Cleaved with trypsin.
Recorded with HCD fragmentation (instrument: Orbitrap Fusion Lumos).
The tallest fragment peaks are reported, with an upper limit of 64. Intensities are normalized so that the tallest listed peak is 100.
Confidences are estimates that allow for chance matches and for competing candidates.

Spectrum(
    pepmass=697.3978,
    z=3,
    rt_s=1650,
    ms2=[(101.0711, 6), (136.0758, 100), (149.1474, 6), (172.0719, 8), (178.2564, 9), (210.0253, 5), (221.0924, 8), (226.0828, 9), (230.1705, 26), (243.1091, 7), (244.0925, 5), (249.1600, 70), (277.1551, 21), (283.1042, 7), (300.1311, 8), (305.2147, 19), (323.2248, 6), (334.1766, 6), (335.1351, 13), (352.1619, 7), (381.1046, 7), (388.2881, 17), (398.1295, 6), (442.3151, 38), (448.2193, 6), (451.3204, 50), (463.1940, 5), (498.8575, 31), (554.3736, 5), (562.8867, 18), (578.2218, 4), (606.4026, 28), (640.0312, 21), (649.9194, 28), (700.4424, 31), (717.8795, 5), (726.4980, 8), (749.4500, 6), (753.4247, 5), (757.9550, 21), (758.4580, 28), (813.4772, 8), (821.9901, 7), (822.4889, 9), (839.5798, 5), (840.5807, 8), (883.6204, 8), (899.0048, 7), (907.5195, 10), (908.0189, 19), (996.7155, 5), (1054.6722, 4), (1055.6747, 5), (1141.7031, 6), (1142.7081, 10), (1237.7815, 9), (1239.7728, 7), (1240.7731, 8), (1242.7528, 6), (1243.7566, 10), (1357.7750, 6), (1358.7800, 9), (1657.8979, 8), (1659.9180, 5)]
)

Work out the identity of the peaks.
451.32 [y1], 883.62 [y2], 442.32 [y2^2+], 996.72 [y3], 498.86 [y3^2+], 562.89 [y4^2+], 606.40 [y5^2+], 649.92 [y6^2+], 700.44 [y7^2+], 757.96 [y8^2+], 821.99 [y9^2+], 907.52 [y11^2+], 277.16 [b2], 334.18 [b3], 448.22 [b4], 554.37 [y4-NH3^2+], 749.45 [y8-NH3^2+], 813.48 [y9-NH3^2+], 899.00 [y11-NH3^2+], 249.16 [a2], 172.07 [GN internal], 221.09 [YG internal], 243.11 [NQ internal], 244.09 [QD internal], 300.13 [GNQ internal], 335.14 [YGN internal], 463.19 [YGNQ internal], 101.07 [Q immonium], 136.08 [Y immonium], 305.21 [whole tag], 758.46 [y8^2+ iso1], 822.49 [y9^2+ iso1], 908.02 [y11^2+ iso1]

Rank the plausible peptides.
IYGNQDTSSQLK[TMTpro]K[TMTpro] 0.99